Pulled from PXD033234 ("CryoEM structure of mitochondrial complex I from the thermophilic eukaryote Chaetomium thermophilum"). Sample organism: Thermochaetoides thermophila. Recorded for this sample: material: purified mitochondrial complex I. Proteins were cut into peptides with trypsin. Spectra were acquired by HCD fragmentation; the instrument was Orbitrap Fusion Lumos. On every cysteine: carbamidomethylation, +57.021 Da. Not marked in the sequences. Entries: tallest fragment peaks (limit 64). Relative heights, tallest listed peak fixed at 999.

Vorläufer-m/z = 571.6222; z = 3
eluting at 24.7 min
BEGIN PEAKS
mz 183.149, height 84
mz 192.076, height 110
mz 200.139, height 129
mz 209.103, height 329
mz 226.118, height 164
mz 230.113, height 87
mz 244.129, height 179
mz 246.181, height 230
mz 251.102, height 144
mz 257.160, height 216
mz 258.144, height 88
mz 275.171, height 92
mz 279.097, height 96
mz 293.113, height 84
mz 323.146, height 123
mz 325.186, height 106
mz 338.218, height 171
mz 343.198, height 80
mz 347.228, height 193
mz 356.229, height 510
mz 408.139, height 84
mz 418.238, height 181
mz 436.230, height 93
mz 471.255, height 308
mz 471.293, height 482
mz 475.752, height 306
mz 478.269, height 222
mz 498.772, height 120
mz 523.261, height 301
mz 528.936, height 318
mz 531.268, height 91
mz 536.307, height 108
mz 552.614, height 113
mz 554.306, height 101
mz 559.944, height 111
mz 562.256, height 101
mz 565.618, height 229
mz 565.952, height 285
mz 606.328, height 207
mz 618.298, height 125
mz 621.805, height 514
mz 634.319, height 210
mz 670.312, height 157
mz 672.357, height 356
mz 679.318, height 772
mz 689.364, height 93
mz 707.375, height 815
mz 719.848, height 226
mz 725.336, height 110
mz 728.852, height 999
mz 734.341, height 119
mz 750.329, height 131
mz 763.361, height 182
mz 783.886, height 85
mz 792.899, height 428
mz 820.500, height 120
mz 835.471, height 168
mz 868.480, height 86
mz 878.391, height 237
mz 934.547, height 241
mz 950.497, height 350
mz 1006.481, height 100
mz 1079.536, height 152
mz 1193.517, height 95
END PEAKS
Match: GAKVDYEDKTQMTVK (prob. 99%)
Backbone bonds with an ion: 13 of 14; Protein match: alpha-glucosidase (CTHT_0064960, G0SG42); Location: 152-166; Measured neutral mass: 1711.845 Da
Peak labels:
- int AK, 200.139
- int TQ, 230.113
- int DK, 244.129
- y2, 246.181
- int DY-CO, 251.102
- b3, 257.160
- int DY, 279.097
- int YE, 293.113
- b4-H2O, 338.218
- int KVD, 343.198
- y3, 347.228
- b4, 356.229
- int DYE, 408.139
- y7^2+, 418.238
- b5, 471.255
- y8^2+, 475.752
- y4, 478.269
- y13^3+, 528.936
- y9-H2O^2+, 531.268
- y14^3+, 552.614
- precursor-H2O^3+, 565.618
- precursor-NH3^3+, 565.952
- y5, 606.328
- b11^2+, 618.298
- y10^2+, 621.805
- b6, 634.319
- y11-H2O^2+, 670.312
- y11^2+, 679.318
- y6-H2O, 689.364
- y6, 707.375
- y12-H2O^2+, 719.848
- b13-H2O^2+, 725.336
- y12^2+, 728.852
- b13^2+, 734.341
- b7, 763.361
- y13^2+, 792.899
- y7, 835.471
- b8, 878.391
- y8, 950.497
- b9, 1006.481
- y9, 1079.536